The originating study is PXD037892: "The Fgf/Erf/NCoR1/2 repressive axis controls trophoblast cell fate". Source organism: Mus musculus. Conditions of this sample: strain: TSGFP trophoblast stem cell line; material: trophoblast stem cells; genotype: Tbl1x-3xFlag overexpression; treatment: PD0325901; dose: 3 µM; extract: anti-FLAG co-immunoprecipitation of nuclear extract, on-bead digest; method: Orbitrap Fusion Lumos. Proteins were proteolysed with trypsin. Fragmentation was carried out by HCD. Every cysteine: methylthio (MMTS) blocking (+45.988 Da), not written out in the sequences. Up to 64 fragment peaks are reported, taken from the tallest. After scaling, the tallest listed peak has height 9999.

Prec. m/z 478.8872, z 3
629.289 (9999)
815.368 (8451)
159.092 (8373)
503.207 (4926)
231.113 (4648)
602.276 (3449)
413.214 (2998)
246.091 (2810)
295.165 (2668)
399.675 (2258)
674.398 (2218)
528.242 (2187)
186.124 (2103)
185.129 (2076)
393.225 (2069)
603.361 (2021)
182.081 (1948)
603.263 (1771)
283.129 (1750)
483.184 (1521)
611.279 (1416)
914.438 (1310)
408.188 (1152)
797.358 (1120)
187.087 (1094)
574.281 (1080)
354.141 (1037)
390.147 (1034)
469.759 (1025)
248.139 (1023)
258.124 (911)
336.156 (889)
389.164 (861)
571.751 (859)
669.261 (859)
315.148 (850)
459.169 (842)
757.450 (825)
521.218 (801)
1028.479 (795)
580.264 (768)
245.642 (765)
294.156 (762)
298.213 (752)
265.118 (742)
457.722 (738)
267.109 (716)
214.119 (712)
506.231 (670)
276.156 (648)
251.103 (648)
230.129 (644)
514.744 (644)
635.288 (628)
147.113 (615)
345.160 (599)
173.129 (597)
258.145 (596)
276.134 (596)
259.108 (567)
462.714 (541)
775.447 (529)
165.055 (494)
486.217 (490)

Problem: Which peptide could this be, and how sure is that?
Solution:
- QFMNVWTDHEK (confidence 0.99)

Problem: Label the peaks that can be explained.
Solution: y5 = 629.289, y6 = 815.368, immonium W = 159.092, b4-18 = 503.207, b5-18 = 602.276, y3 = 413.214, int(MN) = 246.091, y6-17^2 = 399.675, y4 = 528.242, int(NV-28) = 186.124, b5-17 = 603.263, int(TDHE) = 483.184, y5-18 = 611.279, y7 = 914.438, y6^2 = 408.188, y6-18 = 797.358, int(TDH) = 354.141, b3-17 = 390.147, a2 = 248.139, b2-18 = 258.124, b3-18 = 389.164, y5^2 = 315.148, b4 = 521.218, y8 = 1028.479, y7^2 = 457.722, int(HE) = 267.109, int(NV) = 214.119, y8-17^2 = 506.231, y2 = 276.156, y8^2 = 514.744, y1 = 147.113, int(MNV) = 345.160, y2-18 = 258.145, b2 = 276.134, b2-17 = 259.108

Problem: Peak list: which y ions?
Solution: y1, y2, y3, y4, y5, y6, y7 and y8.